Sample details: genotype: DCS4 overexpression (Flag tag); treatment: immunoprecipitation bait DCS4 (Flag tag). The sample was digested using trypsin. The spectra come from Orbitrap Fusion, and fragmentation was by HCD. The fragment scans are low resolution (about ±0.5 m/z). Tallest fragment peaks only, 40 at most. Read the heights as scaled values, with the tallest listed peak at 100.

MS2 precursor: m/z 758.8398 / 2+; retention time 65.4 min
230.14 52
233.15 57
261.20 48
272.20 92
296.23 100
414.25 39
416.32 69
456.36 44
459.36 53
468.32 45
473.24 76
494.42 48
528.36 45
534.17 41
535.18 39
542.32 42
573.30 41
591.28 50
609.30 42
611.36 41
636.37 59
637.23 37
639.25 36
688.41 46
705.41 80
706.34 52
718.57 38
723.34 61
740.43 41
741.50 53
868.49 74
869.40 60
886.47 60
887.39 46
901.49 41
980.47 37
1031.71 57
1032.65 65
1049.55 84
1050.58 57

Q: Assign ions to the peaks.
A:
230.14,b2
272.20,y3
416.32,b3
468.32,y5
473.24,b4
636.37,b5
723.34,b6
886.47,b7
1049.55,b8
1050.58,b8 M+1

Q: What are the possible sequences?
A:
1) NDWGYSYYPVVPG: near certain, 98%